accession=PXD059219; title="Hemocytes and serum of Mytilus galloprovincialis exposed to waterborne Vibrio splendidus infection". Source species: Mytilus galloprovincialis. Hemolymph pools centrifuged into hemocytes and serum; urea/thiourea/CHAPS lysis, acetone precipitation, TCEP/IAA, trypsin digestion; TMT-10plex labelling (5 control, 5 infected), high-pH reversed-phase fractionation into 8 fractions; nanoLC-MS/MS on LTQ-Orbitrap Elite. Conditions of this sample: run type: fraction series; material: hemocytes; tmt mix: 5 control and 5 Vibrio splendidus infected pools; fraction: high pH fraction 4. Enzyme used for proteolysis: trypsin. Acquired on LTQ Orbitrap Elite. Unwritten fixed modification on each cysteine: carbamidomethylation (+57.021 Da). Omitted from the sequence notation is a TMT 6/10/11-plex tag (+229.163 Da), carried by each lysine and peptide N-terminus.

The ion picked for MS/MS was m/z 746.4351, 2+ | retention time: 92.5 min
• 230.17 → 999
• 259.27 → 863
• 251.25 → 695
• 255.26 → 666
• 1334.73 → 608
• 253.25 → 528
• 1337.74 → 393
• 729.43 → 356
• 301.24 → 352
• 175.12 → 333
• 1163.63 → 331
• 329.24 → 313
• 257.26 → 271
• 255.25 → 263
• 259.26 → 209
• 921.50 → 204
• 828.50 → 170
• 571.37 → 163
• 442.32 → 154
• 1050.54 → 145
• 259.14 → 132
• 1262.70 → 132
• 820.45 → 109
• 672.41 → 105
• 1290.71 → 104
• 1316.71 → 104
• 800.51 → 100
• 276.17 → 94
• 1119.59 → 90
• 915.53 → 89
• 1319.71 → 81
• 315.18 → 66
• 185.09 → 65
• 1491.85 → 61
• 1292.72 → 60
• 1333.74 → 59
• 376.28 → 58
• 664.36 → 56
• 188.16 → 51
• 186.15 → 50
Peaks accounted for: {"175.12": "y1", "276.17": "y2", "664.36": "y6", "820.45": "y8", "921.50": "y9", "1050.54": "y10", "1163.63": "y11", "329.24": "b1", "442.32": "b2", "571.37": "b3", "672.41": "b4", "729.43": "b5", "828.50": "b6", "915.53": "b7", "259.14": "y2-17", "301.24": "a1", "800.51": "a6", "1491.85": "precursor", "230.17": "intact tag"}
ID: VLETGVSTTVTR
Confidence in the match: confident
Alternatives: none
Formula: C61[13C]4H115N16[15N]O22 | Backbone bonds with an ion: 9 of 11 | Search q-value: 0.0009 | Order not shown by the fragments: T8-V10